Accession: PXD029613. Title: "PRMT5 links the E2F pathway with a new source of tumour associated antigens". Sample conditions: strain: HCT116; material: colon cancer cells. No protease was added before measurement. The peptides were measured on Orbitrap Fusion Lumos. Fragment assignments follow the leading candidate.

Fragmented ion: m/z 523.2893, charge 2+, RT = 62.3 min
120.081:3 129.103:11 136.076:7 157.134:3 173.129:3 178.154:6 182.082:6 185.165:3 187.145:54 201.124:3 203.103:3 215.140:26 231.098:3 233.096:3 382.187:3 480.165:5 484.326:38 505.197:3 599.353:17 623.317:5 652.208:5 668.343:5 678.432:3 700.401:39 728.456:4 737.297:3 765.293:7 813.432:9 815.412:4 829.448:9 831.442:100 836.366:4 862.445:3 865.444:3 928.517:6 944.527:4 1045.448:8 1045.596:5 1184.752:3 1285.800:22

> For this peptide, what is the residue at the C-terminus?
Leucine or isoleucine, L/I.

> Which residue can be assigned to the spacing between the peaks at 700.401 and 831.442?
A difference of 131.041 is observed; it matches methionine (M), residue mass 131.040.

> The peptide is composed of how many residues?
9 residues in total.

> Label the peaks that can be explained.
484.33: y4, 599.35: y5, 700.40: y6, 831.44: y7, 944.53: y8, 215.14: b2, 813.43: y7-18, 187.15: a2, 233.10: int(MT)

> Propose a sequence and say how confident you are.
1. TLMTDPVRL (firm, 99%)

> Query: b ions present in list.
b2.